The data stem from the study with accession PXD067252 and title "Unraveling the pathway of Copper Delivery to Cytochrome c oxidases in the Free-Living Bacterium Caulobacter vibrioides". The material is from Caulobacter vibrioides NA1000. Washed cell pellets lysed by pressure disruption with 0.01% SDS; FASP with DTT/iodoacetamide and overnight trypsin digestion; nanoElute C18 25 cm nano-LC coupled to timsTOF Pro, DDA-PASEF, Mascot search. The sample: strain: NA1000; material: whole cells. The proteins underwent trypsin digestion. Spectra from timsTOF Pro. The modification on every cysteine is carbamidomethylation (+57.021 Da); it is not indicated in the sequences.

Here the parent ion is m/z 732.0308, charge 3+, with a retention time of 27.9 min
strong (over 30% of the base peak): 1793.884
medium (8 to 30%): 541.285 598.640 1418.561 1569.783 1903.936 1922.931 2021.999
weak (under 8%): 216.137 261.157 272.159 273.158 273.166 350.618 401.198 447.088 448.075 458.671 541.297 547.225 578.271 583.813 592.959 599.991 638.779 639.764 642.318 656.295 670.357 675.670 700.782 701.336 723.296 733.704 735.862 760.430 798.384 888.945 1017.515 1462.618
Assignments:
541.29: y_5
798.38: y_8 +AAD
1793.88: y_17
1922.93: y_18 +E
2022.00: y_19 +V
272.16: b_3 +TAV
401.20: b_4 +E
583.81: b_11++
888.95: y_17-NH3++
Matches:
  TAVEPQVMGRPVMAADHGATR - good, 90%
Modified residues: none | Elemental formula: C91H152N30O29S2 | Explained intensity: 52% | Cleavages seen: 6 of 20 | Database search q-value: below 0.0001 | Taxon: Caulobacter vibrioides